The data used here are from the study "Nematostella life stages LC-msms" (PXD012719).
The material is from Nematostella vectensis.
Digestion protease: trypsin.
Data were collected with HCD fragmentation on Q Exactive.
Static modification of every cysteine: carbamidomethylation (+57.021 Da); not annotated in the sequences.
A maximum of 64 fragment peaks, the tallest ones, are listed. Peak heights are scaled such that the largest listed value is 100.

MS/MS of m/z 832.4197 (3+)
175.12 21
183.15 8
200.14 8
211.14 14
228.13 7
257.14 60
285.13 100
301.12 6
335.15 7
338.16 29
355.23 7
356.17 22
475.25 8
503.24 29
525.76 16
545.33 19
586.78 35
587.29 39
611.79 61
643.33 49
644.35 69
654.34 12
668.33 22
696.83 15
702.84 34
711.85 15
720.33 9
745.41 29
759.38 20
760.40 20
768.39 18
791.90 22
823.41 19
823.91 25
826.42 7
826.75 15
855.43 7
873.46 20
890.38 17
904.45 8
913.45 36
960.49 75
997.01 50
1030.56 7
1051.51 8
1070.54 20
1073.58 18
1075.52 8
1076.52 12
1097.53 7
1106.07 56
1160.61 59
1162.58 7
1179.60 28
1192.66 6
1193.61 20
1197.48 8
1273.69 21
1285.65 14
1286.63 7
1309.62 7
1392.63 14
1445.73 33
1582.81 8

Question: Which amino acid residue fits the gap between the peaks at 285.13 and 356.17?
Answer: The gap amounts to 71.04; the matching residue is alanine (A) at residue mass 71.04.

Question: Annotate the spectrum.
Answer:
* 175.12 = y1
* 257.14 = a2
* 285.13 = b2
* 335.15 = y2
* 338.16 = b3-H2O
* 356.17 = b3
* 475.25 = a4
* 503.24 = b4
* 525.76 = b9^2+
* 611.79 = b11^2+
* 644.35 = y5
* 668.33 = b12^2+
* 702.84 = b13-H2O^2+
* 711.85 = b13^2+
* 745.41 = y6
* 759.38 = b14-H2O^2+
* 768.39 = b14^2+
* 791.90 = y14^2+
* 826.42 = prec-H2O^3+
* 826.75 = prec-NH3^3+
* 873.46 = y7
* 904.45 = y16-NH3^2+
* 913.45 = b8
* 960.49 = y8
* 997.01 = y18^2+
* 1070.54 = y19^2+
* 1073.58 = y9
* 1106.07 = y20^2+
* 1160.61 = y10
* 1179.60 = y21^2+
* 1273.69 = y11
* 1445.73 = y13
* 1582.81 = y14

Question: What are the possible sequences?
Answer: HFAFPAIEHGDISISQTPVICR
Confidence in the match: very high

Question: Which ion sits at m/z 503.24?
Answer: The ion b4 accounts for m/z 503.24: the first 4 residues (HFAF), charge 1+.